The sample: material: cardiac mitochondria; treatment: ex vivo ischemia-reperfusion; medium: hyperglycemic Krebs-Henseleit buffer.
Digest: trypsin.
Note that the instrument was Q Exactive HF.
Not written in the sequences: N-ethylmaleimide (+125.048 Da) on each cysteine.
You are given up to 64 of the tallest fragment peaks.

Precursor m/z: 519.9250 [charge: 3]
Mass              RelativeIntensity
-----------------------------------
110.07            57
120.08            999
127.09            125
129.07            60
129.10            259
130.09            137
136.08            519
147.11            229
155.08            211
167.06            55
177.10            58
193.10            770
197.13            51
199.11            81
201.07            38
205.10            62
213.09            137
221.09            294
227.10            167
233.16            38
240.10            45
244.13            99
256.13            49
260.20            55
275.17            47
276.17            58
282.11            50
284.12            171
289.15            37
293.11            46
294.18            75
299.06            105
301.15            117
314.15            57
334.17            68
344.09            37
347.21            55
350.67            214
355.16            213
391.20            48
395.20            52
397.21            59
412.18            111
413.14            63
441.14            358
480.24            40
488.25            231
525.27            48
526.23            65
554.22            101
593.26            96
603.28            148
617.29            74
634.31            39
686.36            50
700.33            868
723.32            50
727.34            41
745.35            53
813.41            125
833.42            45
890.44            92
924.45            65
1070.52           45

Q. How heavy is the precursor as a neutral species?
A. The neutral mass is 1556.753 Da, from (m/z − 1.00728) × 3.

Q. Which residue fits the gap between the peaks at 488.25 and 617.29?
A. The match is glutamate (E): gap 129.04, residue mass 129.04.

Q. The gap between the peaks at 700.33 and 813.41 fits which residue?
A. The residue matching the gap of 113.08 is leucine or isoleucine (L/I), residue mass 113.08.

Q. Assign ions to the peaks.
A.
* 147.11 = y1
* 260.20 = y2
* 603.28 = y4
* 700.33 = y5
* 350.67 = y5²⁺
* 813.41 = y6
* 221.09 = b2
* 334.17 = b3
* 391.20 = b4
* 488.25 = b5
* 617.29 = b6
* 745.35 = b7
* 1070.52 = b10
* 129.10 = y1-H2O
* 130.09 = y1-NH3
* 924.45 = y7-NH3
* 727.34 = b7-H2O
* 193.10 = a2
* 127.09 = internal-GP-CO
* 155.08 = internal-GP
* 199.11 = internal-PE-CO
* 213.09 = internal-PD
* 227.10 = internal-PE
* 284.12 = internal-GPE
* 344.09 = internal-DC
* 355.16 = internal-PEQ
* 397.21 = internal-LGPE
* 412.18 = internal-GPEQ
* 441.14 = internal-PDC
* 554.22 = internal-LPDC
* 136.08 = imm Y

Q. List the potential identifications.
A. GYLGPEQLPDCLK (0.99)

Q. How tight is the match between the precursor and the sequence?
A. We calculate m/z 519.9254, so the error is -0.8 ppm.

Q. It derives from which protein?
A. Malate dehydrogenase, mitochondrial (Mdh2, P04636), residues 79 to 91 (shared; other genes: 1).

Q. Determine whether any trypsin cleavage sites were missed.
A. Zero missed sites.